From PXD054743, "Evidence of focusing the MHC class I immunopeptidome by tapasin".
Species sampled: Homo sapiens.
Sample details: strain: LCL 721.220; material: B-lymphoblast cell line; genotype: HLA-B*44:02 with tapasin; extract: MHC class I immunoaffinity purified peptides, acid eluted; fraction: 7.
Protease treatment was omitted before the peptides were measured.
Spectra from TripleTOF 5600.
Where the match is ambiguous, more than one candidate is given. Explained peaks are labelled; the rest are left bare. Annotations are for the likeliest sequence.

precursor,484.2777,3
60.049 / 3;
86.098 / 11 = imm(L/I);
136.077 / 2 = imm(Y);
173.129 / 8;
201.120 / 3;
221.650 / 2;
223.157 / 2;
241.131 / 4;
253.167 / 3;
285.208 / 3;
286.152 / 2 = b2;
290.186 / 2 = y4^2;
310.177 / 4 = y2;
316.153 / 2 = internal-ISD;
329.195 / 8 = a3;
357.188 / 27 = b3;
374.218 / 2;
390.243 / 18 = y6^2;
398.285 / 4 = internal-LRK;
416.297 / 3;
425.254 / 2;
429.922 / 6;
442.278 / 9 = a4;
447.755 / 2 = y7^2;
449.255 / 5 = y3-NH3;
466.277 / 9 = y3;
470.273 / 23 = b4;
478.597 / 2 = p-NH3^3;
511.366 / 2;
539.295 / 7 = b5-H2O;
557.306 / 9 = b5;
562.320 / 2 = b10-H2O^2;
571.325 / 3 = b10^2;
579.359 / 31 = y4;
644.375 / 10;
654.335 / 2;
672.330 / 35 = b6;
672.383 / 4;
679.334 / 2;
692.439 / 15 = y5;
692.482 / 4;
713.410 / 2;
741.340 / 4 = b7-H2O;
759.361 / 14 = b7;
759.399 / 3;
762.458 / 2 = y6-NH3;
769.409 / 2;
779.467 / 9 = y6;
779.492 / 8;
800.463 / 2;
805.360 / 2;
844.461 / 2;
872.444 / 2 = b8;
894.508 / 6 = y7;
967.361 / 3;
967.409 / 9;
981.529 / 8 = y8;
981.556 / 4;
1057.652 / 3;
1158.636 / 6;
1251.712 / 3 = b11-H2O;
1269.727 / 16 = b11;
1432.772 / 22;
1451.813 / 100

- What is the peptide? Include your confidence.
  REAISDSLLRKY
Confidence: almost certain, 99%

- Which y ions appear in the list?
  y2, y3, y4, y5, y6, y7 and y8.

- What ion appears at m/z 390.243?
  Peak m/z 390.243 -> y6^2: the last 6 residues (SLLRKY), charge 2+.

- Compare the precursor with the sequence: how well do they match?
  Compared with the calculated m/z (484.2719), the error amounts to +11.9 ppm.

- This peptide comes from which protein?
  ATP-dependent RNA helicase DHX33 (DHX33, Q9H6R0), residues 177 to 188.